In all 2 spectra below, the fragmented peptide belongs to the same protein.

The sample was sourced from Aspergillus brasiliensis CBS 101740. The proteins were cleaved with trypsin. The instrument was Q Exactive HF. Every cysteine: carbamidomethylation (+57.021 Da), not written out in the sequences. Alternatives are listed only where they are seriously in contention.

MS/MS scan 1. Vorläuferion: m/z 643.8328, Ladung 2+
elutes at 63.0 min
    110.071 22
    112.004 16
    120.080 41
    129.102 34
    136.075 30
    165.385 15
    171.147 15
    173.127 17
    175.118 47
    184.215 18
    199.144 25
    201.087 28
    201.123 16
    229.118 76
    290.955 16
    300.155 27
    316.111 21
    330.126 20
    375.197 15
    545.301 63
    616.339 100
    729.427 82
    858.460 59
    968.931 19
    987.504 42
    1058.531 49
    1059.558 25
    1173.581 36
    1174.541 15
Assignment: IDAEELAGLAER, probability 99%
Identified fragments: {"175.118": "y1", "201.087": "AE internal", "201.123": "a2", "229.118": "b2", "300.155": "b3", "316.111": "DAE internal", "330.126": "AEE internal", "375.197": "y3", "545.301": "y5", "616.339": "y6", "729.427": "y7", "858.460": "y8", "987.504": "y9", "1058.531": "y10", "1173.581": "y11"}

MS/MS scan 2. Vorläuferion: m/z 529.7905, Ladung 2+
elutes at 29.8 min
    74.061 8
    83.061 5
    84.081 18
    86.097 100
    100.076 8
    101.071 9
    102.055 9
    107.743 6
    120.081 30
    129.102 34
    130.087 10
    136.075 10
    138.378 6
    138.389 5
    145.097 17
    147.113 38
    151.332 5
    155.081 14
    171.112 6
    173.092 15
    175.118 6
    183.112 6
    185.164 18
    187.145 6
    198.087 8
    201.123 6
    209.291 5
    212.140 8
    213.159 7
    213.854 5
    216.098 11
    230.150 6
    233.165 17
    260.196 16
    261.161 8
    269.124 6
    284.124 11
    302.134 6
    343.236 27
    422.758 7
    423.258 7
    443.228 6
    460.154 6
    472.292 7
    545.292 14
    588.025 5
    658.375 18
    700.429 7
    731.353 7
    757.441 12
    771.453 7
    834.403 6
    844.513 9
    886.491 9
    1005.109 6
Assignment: ATEVLSDPVK, probability 99%
Identified fragments: {"74.061": "imm. T", "84.081": "imm. K-NH3", "86.097": "imm. L/I", "102.055": "imm. E", "129.102": "y1-H2O", "130.087": "y1-NH3", "145.097": "a2", "147.113": "y1", "155.081": "b2-H2O", "173.092": "b2", "183.112": "LS-H2O internal", "185.164": "VL-CO internal", "201.123": "LS internal", "213.159": "VL internal", "284.124": "b3-H2O", "302.134": "b3", "343.236": "y3", "545.292": "y5", "658.375": "y6", "757.441": "y7", "886.491": "y8"}

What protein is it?
J domain-containing protein (ASPBRDRAFT_36090, A0A1L9UZ19).

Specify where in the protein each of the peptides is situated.
ATEVLSDPVK (155-164), IDAEELAGLAER (399-410).

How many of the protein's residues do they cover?
That is 22 of 447 residues, so 5%.